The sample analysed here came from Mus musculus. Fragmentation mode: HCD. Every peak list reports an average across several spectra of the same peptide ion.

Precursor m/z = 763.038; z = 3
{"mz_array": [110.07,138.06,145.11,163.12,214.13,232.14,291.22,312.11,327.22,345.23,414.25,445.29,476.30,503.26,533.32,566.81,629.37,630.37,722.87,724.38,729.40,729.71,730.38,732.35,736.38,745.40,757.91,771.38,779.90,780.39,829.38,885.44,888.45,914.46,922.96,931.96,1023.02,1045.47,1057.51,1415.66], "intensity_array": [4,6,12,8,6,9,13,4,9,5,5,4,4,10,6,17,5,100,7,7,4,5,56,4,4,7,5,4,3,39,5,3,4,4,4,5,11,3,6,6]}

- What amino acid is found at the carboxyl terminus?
  Lysine, K.

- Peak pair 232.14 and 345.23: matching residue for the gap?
  The separation is 113.09, consistent with leucine or isoleucine (L/I) at residue mass 113.08.

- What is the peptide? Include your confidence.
  1) [iTRAQ4plex]-SIS[Phospho]TC[Carbamidomethyl]GPLDK[iTRAQ4plex]DDPGGQK[iTRAQ4plex] | high, 90%
2) [iTRAQ4plex]-S[Phospho]ISTC[Carbamidomethyl]GPLDK[iTRAQ4plex]DDPGGQK[iTRAQ4plex] | very low, 5%
The doubt is over which residue is modified.

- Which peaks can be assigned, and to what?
  y1 = 291.22 | y3 = 476.30 | y4 = 533.32 | y5 = 630.37 | y6 = 745.40 | y8^2+ = 566.81 | y11^2+ = 729.40 | y12^2+ = 757.91 | y14^2+ = 888.45 | b1 = 232.14 | b2 = 345.23 | b12^2+ = 829.38 | y15-H3PO4^2+ = 922.96 | b2-H2O = 327.22 | b3-H3PO4 = 414.25 | b6-H3PO4 = 732.35 | b9-H3PO4 = 1057.51 | b11-H3PO4^2+ = 722.87 | b12-H3PO4^2+ = 780.39 | precursor-H3PO4^3+ = 730.38 | internal-DK[iTRAQ4plex]D = 503.26 | whole tag = 145.11

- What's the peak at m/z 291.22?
  The peak at m/z 291.22 comes from y1, that is, the last residue (K), charge 1+.

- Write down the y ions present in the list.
  y1, y3, y4, y5, y6, y8, y11, y12 and y14.

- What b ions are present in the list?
  b1, b2 and b12.